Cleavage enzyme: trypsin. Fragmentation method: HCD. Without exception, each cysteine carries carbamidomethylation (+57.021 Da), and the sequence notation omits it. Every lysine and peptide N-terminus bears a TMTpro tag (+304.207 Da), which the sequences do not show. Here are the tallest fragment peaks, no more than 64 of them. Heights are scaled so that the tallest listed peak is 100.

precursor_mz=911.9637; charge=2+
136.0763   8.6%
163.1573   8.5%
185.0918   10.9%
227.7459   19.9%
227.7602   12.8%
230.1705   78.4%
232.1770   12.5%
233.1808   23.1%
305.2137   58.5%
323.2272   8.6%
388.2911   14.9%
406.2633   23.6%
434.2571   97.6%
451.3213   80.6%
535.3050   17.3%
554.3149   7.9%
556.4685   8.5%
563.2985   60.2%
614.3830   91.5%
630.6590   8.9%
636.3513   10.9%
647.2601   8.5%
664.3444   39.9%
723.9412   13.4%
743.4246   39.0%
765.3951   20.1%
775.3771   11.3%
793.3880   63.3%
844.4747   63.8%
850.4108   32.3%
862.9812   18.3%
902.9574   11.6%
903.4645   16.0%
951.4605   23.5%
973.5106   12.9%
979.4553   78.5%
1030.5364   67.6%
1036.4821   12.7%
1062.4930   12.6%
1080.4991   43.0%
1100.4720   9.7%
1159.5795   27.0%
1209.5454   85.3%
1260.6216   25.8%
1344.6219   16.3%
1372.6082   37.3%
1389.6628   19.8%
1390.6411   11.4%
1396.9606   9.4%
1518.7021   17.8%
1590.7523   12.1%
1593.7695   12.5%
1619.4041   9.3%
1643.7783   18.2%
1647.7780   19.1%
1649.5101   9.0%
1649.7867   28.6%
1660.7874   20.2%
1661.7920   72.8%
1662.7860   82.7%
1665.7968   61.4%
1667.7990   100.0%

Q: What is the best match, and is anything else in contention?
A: EETEGETEYK
Estimated probability: 99%
Close rivals: none close

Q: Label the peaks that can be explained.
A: 451.32 y1 | 614.38 y2 | 743.42 y3 | 844.47 y4 | 973.51 y5 | 1030.54 y6 | 1159.58 y7 | 1260.62 y8 | 1389.66 y9 | 434.26 b1 | 563.30 b2 | 664.34 b3 | 793.39 b4 | 850.41 b5 | 979.46 b6 | 1080.50 b7 | 1209.55 b8 | 1372.61 b9 | 775.38 b4-H2O | 1062.49 b7-H2O | 406.26 a1 | 535.31 a2 | 636.35 a3 | 765.40 a4 | 951.46 a6 | 902.96 precursor-H2O++ | 136.08 imm(Y) | 305.21 intact tag | 903.46 precursor-H2O++ isotope

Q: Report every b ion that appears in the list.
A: b1, b2, b3, b4, b5, b6, b7, b8 and b9.

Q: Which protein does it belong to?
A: Corepressor interacting with RBPJ 1 (CIR1, Q86X95), residues 86 to 95.

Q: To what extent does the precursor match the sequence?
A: Error in ppm: 0.0 (calculated m/z 911.9637).